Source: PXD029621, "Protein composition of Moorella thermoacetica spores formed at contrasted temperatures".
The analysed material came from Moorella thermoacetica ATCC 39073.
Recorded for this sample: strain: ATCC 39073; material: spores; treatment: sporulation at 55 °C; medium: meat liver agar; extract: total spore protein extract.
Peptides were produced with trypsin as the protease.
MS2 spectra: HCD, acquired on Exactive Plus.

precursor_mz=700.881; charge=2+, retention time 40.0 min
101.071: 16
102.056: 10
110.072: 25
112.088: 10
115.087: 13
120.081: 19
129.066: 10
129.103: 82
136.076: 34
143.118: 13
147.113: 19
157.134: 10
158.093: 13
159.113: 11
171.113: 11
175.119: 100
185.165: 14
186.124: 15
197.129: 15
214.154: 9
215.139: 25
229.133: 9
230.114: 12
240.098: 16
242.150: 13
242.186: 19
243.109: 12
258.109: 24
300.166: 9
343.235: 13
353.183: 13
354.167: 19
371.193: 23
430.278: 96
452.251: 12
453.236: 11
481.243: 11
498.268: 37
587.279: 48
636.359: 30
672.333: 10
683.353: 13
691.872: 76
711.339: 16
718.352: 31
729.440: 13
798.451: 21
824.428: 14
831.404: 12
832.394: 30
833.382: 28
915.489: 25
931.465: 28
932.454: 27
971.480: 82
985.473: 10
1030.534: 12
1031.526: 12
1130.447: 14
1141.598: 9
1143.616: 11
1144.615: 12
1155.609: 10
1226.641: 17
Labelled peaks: 175.119 is y1, 430.278 is y4, 915.489 is y9, 636.359 is y12^2+, 672.333 is b6, 971.480 is b9, 1155.609 is b11, 1226.641 is b12, 158.093 is y1-NH3, 229.133 is y2-NH3, 300.166 is y3-NH3, 1141.598 is y11-NH3, 102.056 is a1, 215.139 is a2, 691.872 is p-H2O^2+, 371.193 is int GELA, 112.088 is immonium R-NH3
Suggested sequence: ELSRGELADIAAR
Certainty: 0.99
Alternative assignments: none
Modifications: none; Backbone bonds with an ion: 6 of 12; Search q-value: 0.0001; Neutral mass: 1399.747 Da; Stretches of unproven order: L2-R4, G5-E6, L7-D9, I10-A11